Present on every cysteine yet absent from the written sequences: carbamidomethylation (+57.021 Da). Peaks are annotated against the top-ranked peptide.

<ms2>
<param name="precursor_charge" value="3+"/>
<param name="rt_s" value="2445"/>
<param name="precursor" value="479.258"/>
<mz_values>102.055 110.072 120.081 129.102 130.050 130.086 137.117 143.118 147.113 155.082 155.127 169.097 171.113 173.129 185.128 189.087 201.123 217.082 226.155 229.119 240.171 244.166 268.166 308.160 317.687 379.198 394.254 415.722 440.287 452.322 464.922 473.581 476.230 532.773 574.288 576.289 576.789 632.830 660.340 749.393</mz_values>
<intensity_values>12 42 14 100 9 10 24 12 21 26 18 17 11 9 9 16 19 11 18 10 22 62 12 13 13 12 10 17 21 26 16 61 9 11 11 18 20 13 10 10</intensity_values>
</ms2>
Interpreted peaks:
147.113,y1
244.166,y2
440.287,y4
317.687,y6^2
749.393,y7
532.773,y10^2
576.289,y11^2
632.830,y12^2
574.288,b5
129.102,y1-H2O
130.086,y1-NH3
226.155,y2-H2O
268.166,b2-NH3
473.581,precursor-NH3^3
110.072,immonium H
576.789,y11^2 iso1
Peptide call: [Carbamyl]-KISSDLDGHPVPK (very high)
Theoretical neutral mass: 1434.7467 Da | Matched intensity: 56% | Backbone bonds with an ion: 9 of 12 | Protein: Transketolase (TKT, P29401) | Species: Homo sapiens | Precursor neutral mass: 1434.752 Da

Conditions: Sample source (organism): Homo sapiens. Digestion of the proteins employed trypsin. Fragmentation technique: HCD.